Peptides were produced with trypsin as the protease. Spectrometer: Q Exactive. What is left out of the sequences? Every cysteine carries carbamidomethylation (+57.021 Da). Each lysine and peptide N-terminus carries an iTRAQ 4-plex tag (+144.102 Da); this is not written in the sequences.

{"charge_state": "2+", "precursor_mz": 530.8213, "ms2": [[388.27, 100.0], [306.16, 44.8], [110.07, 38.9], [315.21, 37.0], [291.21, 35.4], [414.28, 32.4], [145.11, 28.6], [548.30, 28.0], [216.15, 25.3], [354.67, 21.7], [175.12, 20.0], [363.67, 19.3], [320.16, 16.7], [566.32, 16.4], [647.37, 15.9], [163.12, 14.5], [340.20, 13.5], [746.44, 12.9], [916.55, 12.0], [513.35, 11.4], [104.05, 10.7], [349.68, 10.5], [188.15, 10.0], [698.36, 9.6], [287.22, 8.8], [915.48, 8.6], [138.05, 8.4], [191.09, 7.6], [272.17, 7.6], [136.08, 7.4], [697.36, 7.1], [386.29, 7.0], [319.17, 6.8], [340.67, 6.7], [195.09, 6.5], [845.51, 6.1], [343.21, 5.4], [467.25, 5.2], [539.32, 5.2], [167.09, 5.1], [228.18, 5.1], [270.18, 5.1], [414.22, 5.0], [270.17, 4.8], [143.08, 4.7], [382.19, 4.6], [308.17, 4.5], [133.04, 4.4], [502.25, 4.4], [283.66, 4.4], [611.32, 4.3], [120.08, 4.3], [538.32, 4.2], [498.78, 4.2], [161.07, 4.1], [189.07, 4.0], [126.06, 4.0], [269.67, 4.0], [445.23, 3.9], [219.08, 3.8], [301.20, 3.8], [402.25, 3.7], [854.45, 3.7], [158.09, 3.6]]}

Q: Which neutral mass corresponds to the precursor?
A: 1059.628 Da, which is the difference m/z − 1.00728 multiplied by 2.

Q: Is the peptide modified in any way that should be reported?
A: The answer is no.

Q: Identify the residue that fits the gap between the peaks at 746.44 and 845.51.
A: The residue mass of valine (V) is 99.07, which matches the gap of 99.07.

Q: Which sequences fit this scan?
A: AVVVCPK
Confidence in the match: 90%
Other contenders: n/a

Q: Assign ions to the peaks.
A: 291.21 [y1], 388.27 [y2], 548.30 [y3], 647.37 [y4], 746.44 [y5], 845.51 [y6], 216.15 [b1], 315.21 [b2], 414.28 [b3], 513.35 [b4], 188.15 [a1], 287.22 [a2], 386.29 [a3], 133.04 [C(cam) immonium], 145.11 [intact tag]

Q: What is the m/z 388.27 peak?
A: Assignment for m/z 388.27: y2, i.e. the last 2 residues (PK), charge 1+.

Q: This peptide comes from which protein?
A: Heterogeneous nuclear ribonucleoprotein U (Hnrnpu, Q8VEK3), residues 579 to 585.